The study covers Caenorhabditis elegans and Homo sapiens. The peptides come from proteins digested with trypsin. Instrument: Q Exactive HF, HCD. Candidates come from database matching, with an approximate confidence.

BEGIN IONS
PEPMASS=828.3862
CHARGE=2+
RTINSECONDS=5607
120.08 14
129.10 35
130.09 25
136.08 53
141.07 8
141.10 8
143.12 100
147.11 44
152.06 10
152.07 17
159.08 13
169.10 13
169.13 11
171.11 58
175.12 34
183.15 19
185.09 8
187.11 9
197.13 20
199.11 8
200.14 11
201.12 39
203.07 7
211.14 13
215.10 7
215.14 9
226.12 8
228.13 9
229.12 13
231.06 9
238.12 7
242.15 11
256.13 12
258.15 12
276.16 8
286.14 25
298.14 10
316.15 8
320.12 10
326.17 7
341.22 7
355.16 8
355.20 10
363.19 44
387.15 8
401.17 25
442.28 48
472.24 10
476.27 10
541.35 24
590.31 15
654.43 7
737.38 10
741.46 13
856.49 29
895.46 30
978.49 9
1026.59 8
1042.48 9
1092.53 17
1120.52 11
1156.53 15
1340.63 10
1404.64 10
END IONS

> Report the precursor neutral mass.
By the relation M = (m/z − 1.00728) × 2, M is 1654.758 Da.

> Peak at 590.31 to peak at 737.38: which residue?
Gap 147.07: phenylalanine (F), residue mass 147.07.

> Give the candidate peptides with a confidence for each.
GIDDVNM(ox)GTFNISEK 99%

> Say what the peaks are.
143.12 = a2 | 171.11 = b2 | 147.11 = y1 | 363.19 = y3 | 129.10 = y1-18 | 895.46 = y8 | 401.17 = b4 | 130.09 = y1-17 | 286.14 = b3 | 1092.53 = y10-64 | 1156.53 = y10 | 590.31 = y5 | 120.08 = immonium F | 258.15 = a3 | 737.38 = y6 | 476.27 = y4 | 978.49 = y9-64 | 1042.48 = y9 | 276.16 = y2

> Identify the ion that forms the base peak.
The ion at m/z 143.12 is a2, corresponding to the first 2 residues (GI), charge 1+, minus CO.